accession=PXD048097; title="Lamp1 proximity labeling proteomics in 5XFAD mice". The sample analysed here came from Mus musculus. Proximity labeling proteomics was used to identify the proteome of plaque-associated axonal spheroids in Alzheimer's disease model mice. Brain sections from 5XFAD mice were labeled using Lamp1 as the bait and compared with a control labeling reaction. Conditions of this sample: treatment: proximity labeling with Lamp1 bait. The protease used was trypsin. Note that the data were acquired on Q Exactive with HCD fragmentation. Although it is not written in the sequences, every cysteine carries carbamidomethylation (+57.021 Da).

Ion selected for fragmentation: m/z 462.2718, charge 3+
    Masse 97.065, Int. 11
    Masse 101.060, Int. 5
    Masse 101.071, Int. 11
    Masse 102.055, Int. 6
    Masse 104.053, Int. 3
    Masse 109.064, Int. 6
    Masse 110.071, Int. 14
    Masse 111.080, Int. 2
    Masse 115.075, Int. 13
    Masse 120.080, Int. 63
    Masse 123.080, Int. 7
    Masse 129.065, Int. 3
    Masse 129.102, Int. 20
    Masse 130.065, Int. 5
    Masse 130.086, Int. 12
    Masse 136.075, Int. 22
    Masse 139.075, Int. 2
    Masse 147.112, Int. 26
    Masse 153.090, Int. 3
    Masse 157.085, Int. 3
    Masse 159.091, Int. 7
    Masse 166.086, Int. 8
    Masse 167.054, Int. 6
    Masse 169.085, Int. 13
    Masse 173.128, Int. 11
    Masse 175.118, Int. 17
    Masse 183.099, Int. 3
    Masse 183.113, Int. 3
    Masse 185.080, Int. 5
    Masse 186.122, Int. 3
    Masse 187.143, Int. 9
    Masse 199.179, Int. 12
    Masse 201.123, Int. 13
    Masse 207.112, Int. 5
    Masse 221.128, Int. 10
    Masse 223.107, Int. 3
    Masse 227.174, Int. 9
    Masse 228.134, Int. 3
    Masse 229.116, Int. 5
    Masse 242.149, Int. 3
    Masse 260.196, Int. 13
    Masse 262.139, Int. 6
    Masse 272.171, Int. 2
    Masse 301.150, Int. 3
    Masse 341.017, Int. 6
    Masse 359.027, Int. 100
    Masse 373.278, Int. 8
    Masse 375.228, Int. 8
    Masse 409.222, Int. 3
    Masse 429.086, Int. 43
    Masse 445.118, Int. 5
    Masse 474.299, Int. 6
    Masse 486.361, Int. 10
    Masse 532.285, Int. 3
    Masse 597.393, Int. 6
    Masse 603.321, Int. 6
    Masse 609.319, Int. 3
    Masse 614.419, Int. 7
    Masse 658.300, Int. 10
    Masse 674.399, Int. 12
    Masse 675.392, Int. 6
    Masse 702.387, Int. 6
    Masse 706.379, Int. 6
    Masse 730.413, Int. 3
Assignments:
* 147.112 = y1
* 260.196 = y2
* 373.278 = y3
* 187.143 = y3²⁺
* 486.361 = y4
* 614.419 = y5
* 129.102 = y1-H2O
* 130.086 = y1-NH3
* 597.393 = y5-NH3
* 101.071 = immonium Q
* 102.055 = immonium E
Proposed sequence: KCKEPQQIILK - fairly high
Modifications: only the fixed ones; Theoretical neutral mass: 1383.7908 Da; Precursor error: +2.0 ppm; Matched intensity: 19%; Bonds covered: 5 of 10; Taxon: Mus musculus; Measured neutral mass: 1383.794 Da; Residues the ladder does not order: K1-Q6